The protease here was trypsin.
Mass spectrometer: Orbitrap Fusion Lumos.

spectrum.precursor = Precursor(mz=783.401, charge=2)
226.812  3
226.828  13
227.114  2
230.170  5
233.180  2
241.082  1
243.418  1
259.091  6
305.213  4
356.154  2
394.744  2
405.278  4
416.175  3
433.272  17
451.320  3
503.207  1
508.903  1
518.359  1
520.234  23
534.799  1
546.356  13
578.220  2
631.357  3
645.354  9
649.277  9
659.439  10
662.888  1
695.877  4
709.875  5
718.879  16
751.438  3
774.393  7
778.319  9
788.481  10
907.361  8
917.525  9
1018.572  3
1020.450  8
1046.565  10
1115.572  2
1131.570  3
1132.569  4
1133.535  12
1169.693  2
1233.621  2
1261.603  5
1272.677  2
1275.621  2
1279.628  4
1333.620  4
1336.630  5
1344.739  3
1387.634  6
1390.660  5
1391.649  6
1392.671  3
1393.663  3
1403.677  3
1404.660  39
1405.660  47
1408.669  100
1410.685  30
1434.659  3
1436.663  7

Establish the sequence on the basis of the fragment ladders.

The precursor, m/z 783.401 with charge state 2+, has neutral mass 1564.787 Da.

y ladder, starting at 19.018 for water plus a proton, read from the C-terminus:
y(n) 520.234: +501.216 = a gap of unknown composition
y(n) 649.277: +129.043 = E
y(n) 778.319: +129.042 = E
y(n) 907.361: +129.042 = E
y(n) 1020.450: +113.089 = L/I
y(n) 1133.535: +113.085 = L/I
Gap between the last y ion and the whole peptide (MH+): 432.26 = Q with the terminal +304.21

The b series goes from the N-terminus, and its starting value is a proton (1.007):
b1 433.272: +432.265 = Q with the terminal +304.21
b2 546.356: +113.084 = L/I
b3 659.439: +113.083 = L/I
b4 788.481: +129.042 = E
b5 917.525: +129.044 = E
b6 1046.565: +129.040 = E
The whole peptide (MH+ - H2O) lies 501.22 above the last b ion, matching a gap of unknown composition

What the steps support is [+304.2071]-QLLEEE<501.216>; they leave the rest open. L is written for L/I.

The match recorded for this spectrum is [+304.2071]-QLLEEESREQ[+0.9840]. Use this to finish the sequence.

SREQ[+0.9840] weighs 501.218, for the gap of 501.216.
Calculated mass 1564.791 Da; observed 1564.787 Da.

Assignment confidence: confident, 99%
Ions assigned: 520.234 = y4+ | 649.277 = y5+ | 778.319 = y6+ | 907.361 = y7+ | 1020.450 = y8+ | 1133.535 = y9+ | 433.272 = b1+ | 546.356 = b2+ | 659.439 = b3+ | 788.481 = b4+ | 917.525 = b5+ | 1046.565 = b6+ | 645.354 = b8++ | 709.875 = b9++ | 259.091 = y2-H2O+ | 416.175 = y3-NH3+ | 503.207 = y4-NH3+ | 1272.677 = b8-NH3+ | 405.278 = a1+ | 518.359 = a2+ | 1018.572 = a6+ | 774.393 = precursor-H2O++ | 305.213 = whole tag